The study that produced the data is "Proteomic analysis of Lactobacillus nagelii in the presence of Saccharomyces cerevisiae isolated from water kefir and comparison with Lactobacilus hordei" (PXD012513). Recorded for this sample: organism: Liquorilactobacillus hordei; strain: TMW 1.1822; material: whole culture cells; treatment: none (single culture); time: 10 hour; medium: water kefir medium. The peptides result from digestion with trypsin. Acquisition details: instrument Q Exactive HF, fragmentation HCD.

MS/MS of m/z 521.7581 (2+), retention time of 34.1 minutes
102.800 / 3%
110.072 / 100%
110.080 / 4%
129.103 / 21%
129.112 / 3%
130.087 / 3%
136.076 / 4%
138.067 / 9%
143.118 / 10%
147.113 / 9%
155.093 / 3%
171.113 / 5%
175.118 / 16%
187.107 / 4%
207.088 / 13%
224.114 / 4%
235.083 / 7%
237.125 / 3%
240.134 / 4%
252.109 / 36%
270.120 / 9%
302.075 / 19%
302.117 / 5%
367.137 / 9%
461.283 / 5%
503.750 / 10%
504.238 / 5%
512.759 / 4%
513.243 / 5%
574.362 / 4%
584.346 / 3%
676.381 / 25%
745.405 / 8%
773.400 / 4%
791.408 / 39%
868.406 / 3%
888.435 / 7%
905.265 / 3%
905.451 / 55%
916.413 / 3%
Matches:
1) HNN[+0.9840]GTMVIR, almost certain, 99%
Mods: deamidation on N3
Theoretical neutral mass: 1041.5026 Da
Error: -0.9 ppm
Backbone bonds with an ion: 4 of 8
Assigned peaks:
ion	m/z
imm H	110.07
imm R	129.11
y1	175.12
a2	224.11
b2-NH3	235.08
b2	252.11
b3	367.14
prec-NH3 2+	513.24
y6	676.38
y7-H2O	773.40
y7	791.41
b8	868.41
y8	905.45